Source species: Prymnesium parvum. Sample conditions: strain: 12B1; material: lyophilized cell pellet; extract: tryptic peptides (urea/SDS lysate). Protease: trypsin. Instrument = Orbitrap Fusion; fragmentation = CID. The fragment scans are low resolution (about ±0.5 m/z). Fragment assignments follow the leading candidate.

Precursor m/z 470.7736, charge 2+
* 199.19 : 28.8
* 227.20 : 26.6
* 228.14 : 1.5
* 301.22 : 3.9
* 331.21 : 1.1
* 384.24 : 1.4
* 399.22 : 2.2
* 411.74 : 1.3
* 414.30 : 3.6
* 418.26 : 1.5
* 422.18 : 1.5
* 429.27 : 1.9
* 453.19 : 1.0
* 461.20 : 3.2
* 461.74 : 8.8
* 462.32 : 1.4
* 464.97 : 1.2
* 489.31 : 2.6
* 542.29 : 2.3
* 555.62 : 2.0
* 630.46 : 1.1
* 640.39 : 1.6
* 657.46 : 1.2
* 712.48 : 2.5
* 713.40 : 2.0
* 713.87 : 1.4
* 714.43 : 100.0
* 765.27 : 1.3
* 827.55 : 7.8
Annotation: 301.22 y3+ +GPK | 542.29 y5+ +IQ | 714.43 y7+ +GD | 827.55 y8+ +L | 414.30 y8++ | 227.20 b2+ +IL | 399.22 b4+ +GD | 199.19 a2+ | 461.74 p-H2O++
Proposed peptide: ILGDIQGPK
How sure: 0.99
Formula: C42H73N11O13; Monoisotopic mass: 939.5389 Da; Precursor error: -6.7 ppm; Matched intensity: 85%; Bonds covered: 4 of 8; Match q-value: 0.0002; Taxon: Prymnesium parvum; Stretches of unproven order: G3-D4, I5-Q6, G7-K9